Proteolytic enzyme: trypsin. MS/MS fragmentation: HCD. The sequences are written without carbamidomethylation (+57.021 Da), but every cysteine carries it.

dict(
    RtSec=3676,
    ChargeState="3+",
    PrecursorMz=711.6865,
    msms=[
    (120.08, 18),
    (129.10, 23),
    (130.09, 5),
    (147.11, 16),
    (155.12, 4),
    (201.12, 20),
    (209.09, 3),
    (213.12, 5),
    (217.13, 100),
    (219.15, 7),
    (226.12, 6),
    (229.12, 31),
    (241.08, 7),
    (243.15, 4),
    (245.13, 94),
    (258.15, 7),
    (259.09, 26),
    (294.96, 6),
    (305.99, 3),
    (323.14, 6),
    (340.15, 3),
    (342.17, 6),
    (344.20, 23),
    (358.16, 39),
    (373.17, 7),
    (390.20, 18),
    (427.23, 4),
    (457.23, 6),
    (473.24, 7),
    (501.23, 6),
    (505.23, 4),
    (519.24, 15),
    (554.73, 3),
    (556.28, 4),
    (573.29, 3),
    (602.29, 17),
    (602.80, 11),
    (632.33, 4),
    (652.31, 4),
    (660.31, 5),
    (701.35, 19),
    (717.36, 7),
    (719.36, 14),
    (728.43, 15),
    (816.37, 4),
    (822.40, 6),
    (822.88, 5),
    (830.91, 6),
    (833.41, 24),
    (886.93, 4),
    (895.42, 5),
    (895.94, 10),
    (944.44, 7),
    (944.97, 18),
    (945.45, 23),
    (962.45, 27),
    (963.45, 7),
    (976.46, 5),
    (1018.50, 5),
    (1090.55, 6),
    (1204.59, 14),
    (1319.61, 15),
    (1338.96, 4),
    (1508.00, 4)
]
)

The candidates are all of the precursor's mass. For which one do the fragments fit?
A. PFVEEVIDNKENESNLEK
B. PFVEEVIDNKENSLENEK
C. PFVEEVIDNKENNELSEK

Final answer: B, PFVEEVIDNKENSLENEK.

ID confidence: very strong
Interpreted peaks: y1 147.11, y3 390.20, y4 519.24, y5 632.33, y6 719.36, y7 833.41, y8 962.45, y9 1090.55, y10 1204.59, y10^2+ 602.80, y11 1319.61, y11^2+ 660.31, y14^2+ 830.91, y15^2+ 895.42, y16^2+ 944.97, y17^2+ 1018.50, b2 245.13, b3 344.20, b4 473.24, b5 602.29, b6 701.35, y1-H2O 129.10, y1-NH3 130.09, y2-H2O 258.15, y3-NH3 373.17, y4-H2O 501.23, y7-NH3 816.37, y8-H2O 944.44, y14-NH3^2+ 822.40, y15-NH3^2+ 886.93, a2 217.13, internal SL 201.12, internal VE 229.12, internal EE-H2O 241.08, internal NK 243.15, internal EE 259.09, internal VEE-H2O 340.15, internal VEE 358.16, internal VEEV 457.23, internal FVEE 505.23, immonium F 120.08